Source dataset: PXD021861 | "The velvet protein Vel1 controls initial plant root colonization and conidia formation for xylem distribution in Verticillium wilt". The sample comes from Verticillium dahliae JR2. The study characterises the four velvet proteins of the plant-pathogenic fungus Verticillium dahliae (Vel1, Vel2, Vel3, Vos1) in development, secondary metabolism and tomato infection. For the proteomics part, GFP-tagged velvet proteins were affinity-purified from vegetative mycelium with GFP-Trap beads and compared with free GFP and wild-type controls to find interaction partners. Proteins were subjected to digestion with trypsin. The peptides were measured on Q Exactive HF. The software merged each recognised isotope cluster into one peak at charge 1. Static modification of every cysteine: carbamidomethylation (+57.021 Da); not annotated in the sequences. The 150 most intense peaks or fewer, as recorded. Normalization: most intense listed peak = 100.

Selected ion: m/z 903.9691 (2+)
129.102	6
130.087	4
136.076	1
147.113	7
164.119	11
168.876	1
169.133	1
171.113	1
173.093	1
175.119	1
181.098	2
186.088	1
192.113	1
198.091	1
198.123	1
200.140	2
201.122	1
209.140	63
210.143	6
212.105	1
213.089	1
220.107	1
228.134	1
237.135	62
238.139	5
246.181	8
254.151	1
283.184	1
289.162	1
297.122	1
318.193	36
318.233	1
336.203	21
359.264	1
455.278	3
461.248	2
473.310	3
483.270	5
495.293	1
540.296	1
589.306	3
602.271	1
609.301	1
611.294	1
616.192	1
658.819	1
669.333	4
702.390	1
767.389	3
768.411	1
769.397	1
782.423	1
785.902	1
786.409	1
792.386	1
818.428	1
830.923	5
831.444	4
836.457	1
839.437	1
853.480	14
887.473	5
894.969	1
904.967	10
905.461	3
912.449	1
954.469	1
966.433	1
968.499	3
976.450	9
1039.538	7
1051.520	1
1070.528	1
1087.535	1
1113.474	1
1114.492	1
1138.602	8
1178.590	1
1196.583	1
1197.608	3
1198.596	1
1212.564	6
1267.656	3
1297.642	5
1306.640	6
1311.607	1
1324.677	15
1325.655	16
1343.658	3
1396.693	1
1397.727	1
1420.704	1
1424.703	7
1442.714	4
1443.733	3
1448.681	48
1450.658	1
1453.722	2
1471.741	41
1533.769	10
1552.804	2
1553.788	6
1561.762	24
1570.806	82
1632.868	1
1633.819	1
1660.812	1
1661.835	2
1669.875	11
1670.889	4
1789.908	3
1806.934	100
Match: HVVFGEVADASSLNIVK plus a sodium ion in place of a proton (+21.982 Da), site not determined - 90%
Precursor neutral mass: 1805.924 Da
Fragment matches: 1806.934: precursor | 1570.806: y15 | 209.140: a2 | 237.135: b2 | 1448.681: b14 | 1471.741: y14 | 318.193: b3-18 | 1561.762: b15 | 336.203: b3 | 1324.677: y13 | 1669.875: y16 | 1533.769: a15 | 976.450: b9 | 1138.602: y11 | 246.181: y2 | 1039.538: y10 | 147.113: y1 | 210.143: a2 isotope | 1553.788: y15-17 | 129.102: y1-18 | 1306.640: y13-18 | 483.270: b4 | 238.139: b2 isotope | 830.923: b16^2 | 130.087: y1-17 | 1670.889: y16 isotope | 669.333: b6 | 473.310: y4 | 1267.656: y12 | 455.278: a4 | 968.499: y9 | 1453.722: y14-18 | 1552.804: y15-18 | 200.140: int(LN-28) | 1660.812: b16 | 894.969: precursor-18^2 | 540.296: b5 | 785.902: y15^2 | 359.264: y3 | 768.411: b7 | 171.113: int(VA) | 658.819: b13-18^2 | 839.437: b8 | 786.409: y15^2 isotope | 228.134: int(LN) | 602.271: b12-18^2 | 201.122: int(SL)